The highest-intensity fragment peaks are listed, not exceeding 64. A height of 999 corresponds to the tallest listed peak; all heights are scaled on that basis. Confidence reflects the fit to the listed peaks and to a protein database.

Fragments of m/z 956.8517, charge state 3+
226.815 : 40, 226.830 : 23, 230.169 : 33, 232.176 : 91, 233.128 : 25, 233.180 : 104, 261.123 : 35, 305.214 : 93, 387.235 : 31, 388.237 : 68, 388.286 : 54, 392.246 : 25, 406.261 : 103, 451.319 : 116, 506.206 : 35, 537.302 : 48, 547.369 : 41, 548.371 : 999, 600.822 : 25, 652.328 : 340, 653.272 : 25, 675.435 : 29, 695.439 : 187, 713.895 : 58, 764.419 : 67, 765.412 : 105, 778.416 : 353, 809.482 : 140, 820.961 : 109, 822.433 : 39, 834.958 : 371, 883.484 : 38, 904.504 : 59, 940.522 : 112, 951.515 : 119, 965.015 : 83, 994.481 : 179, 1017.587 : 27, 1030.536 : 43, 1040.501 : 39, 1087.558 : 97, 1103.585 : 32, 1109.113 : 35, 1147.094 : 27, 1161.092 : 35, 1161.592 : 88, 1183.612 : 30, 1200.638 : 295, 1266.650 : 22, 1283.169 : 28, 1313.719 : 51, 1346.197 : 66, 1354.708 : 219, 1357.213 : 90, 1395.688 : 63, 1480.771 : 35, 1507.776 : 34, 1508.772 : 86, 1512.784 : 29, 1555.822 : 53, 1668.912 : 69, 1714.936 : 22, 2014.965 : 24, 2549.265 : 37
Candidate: [TMTpro]-TMDIGGDK[TMTpro]ELPYMNFPK[TMTpro]
Confidence: 0.99
Next best: none
Mods: a TMTpro tag on the N-terminus, a TMTpro tag on K8 and a TMTpro tag on K17
Formula: C111[13C]21H209N23[15N]6O36S2
Intensity explained: 72%
Bond coverage: 15 of 16
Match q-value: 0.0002
Precursor neutral mass: 2867.533 Da
Fragment assignments: 233.128 (int. PY-CO), 261.123 (int. PY), 305.214 (tag ion), 406.261 (b_1), 451.319 (y_1), 506.206 (int. PYMN), 537.302 (b_2), 548.371 (y_2), 600.822 (y_7++), 652.328 (b_3), 653.272 (int. PYMNF), 675.435 (int. K[TMTpro]EL), 695.439 (y_3), 713.895 (b_8++), 765.412 (b_4), 778.416 (b_9++), 809.482 (y_4), 822.433 (b_5), 834.958 (b_10++), 883.484 (b_11++), 940.522 (y_5), 965.015 (b_12++), 994.481 (b_7), 1030.536 (b_13++), 1087.558 (b_14++), 1103.585 (y_6), 1109.113 (y_14++), 1161.092 (b_15++), 1161.592 (b_15++ M+1), 1183.612 (y_7-NH3), 1200.638 (y_7), 1313.719 (y_8), 1555.822 (b_9), 1668.912 (b_10)

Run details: Proteolytic enzyme: trypsin. Acquired on Orbitrap Fusion Lumos.